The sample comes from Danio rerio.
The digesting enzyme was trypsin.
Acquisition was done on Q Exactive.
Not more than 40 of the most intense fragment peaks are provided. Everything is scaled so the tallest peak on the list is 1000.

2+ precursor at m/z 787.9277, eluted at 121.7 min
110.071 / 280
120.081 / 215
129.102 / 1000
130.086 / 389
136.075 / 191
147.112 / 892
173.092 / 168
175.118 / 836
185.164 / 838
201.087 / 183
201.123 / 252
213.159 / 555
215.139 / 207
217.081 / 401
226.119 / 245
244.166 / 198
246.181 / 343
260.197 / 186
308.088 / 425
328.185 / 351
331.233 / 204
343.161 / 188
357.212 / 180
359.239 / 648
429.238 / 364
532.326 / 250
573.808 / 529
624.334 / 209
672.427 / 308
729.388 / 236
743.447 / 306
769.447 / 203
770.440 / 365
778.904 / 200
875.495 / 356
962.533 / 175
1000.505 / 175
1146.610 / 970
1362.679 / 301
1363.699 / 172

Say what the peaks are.
y1 +K 147.112
y2 +V 246.181
y7 875.495
y8 +S 962.533
y10 +PS 1146.610
y10++ 573.808
y11++ +T 624.334
y12 +D 1362.679
b2 +VL 213.159
b3 +D 328.185
b4 +T 429.238
y1-H2O 129.102
y1-NH3 130.086
y3-H2O 357.212
y13-H2O++ 729.388
a2 185.164
internal DT 217.081
internal PQ 226.119
immonium F 120.081

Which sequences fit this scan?
VLDTPSSPQKFEVK
Confidence: very strong, 99%

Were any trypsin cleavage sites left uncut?
The peptide has 1, after K10.

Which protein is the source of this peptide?
Titin isoform X1 (ttn.1, A0AC58GHJ4), residues 19538 to 19551.

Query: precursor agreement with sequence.
The calculated m/z is 787.9249, so the error is +3.6 ppm.

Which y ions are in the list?
y1, y2, y7, y8, y10, y11 and y12.